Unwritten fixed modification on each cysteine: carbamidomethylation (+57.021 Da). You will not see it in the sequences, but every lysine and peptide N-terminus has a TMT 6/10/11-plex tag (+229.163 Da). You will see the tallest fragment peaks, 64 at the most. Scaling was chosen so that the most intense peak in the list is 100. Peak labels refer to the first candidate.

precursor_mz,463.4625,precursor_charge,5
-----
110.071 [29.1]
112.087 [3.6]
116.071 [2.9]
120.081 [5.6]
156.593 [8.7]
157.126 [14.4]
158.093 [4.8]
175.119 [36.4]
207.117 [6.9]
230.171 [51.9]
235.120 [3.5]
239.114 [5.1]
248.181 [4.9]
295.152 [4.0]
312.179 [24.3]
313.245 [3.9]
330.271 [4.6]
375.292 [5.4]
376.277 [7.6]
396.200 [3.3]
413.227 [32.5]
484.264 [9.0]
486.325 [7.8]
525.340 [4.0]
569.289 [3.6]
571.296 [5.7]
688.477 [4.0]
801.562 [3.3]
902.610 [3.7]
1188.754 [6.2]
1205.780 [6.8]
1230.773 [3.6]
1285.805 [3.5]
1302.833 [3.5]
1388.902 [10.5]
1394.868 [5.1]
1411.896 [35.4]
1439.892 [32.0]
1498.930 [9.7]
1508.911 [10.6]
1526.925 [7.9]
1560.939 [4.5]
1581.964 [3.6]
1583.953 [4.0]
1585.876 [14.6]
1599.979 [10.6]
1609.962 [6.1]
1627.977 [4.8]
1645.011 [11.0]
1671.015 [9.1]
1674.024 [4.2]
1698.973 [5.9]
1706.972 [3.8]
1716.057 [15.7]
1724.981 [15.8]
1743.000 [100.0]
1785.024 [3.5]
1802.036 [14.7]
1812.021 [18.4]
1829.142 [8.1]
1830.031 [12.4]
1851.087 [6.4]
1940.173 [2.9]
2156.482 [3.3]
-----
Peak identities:
ion	m/z
b11	1743.000
intact tag	230.171
y1	175.119
a8	1411.896
y3	413.227
b8	1439.892
imm H	110.071
y2	312.179
b12-H2O	1812.021
b11-H2O	1724.981
a12	1802.036
b12	1830.031
b9-H2O	1508.911
a10	1599.979
a9	1498.930
y4	484.264
y2^2	156.593
b9	1526.925
y3^2	207.117
b6	1205.780
b6-NH3	1188.754
b10-H2O	1609.962
y5	571.296
imm F	120.081
int TH	239.114
b10	1627.977
y1-NH3	158.093
b5^2	525.340
b2	688.477
y2-NH3	295.152
b4	902.610
imm R-NH3	112.087
int PH	235.120
b7	1302.833
b7-NH3	1285.805
y3-NH3	396.200
b3	801.562
Top hit: TKLTFRPHSTDSATHR (prob. 0.99)
PTMs: only the fixed ones
Molecular formula: C95[13C]8H167N29[15N]2O29
Error: +0.3 ppm
Protein match: RNA polymerase-associated protein LEO1 (LEO1, Q8WVC0)
Location: 487-502
Species: Homo sapiens
Observed mass: 2312.276 Da

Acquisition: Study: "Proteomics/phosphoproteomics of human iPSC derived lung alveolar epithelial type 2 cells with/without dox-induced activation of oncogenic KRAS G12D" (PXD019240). Derived from Homo sapiens. Conditions of this sample: strain: iPSC line with NKX2-1 GFP and SFTPC tdTomato reporters; material: iPSC-derived alveolar epithelial type 2 cells; genotype: doxycycline-inducible KRAS G12D in AAVS1; extract: whole proteome; tmt mix: doxycycline vs vehicle. The proteins had been digested by trypsin. What were the spectra measured on? Q Exactive HF-X. Note that fragments of known charge are reported as if singly charged.